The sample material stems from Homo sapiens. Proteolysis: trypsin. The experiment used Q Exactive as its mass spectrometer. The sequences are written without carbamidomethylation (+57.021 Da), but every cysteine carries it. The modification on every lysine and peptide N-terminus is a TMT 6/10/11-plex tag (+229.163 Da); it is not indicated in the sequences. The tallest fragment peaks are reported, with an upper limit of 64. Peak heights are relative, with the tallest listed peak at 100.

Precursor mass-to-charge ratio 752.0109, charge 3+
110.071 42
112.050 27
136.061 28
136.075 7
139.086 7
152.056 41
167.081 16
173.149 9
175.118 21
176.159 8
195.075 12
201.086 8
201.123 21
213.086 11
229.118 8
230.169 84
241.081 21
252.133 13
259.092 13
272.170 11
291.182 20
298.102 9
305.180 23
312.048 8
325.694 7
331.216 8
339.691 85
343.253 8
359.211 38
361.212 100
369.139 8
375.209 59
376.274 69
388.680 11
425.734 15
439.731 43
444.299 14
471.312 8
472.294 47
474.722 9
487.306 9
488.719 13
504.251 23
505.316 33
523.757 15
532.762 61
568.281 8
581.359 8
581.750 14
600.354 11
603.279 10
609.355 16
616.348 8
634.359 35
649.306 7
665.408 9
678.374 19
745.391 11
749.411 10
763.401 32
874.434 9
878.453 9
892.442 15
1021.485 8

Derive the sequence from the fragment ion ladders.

A neutral mass of 2253.011 Da follows from the precursor at m/z 752.0109 with charge 3+.

y ions in order from the C-terminus, measured from water plus a proton (19.018):
y1 376.274: +357.256 = K(+229.16)
y2 505.316: +129.042 = E
y3 634.359: +129.043 = E
y4 763.401: +129.042 = E
y5 892.442: +129.041 = E
y6 1021.485: +129.043 = E
From the end of the y ladder to the whole peptide (MH+): 1232.53 = a gap, not read here

b series read N-terminus first; origin at a proton (1.007):
b1 359.211: +358.204 = E with the terminal +229.16
b2 472.294: +113.083 = L/I
b3 609.355: +137.061 = H

The complement of y 1021.485 lies 624.19 from b 609.355: a gap, not read here

Result: ELH(624.19 Da)EEEEEK, incomplete where a mass is shown. I and L are not distinguished.

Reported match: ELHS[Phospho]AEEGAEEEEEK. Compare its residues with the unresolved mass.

S[Phospho]AEEGA weighs 624.179, for the gap of 624.19.
Peptide mass: 2253.009 Da (calculated).

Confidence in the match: secure, 99%
Peak annotations:
339.691	b4-H3PO4 2+
230.169	whole tag
376.274	y1
532.762	b8-H3PO4 2+
375.209	b5-H3PO4 2+
472.294	b2
439.731	b6-H3PO4 2+
110.071	H immonium
359.211	b1
634.359	y3
505.316	y2
763.401	y4
305.180	b3 2+
504.251	b7-H3PO4 2+
241.081	internal EE-H2O
678.374	b4-H3PO4
609.355	b3
892.442	y5
444.299	a2
581.750	b8 2+
259.092	internal EE
488.719	b6 2+
388.680	b4 2+
745.391	y4-H2O
749.411	b5-H3PO4
878.453	b6-H3PO4
487.306	y2-H2O
874.434	y5-H2O
568.281	b9-H3PO4 2+
201.086	internal AE
331.216	a1
581.359	a3
616.348	y3-H2O
1021.485	y6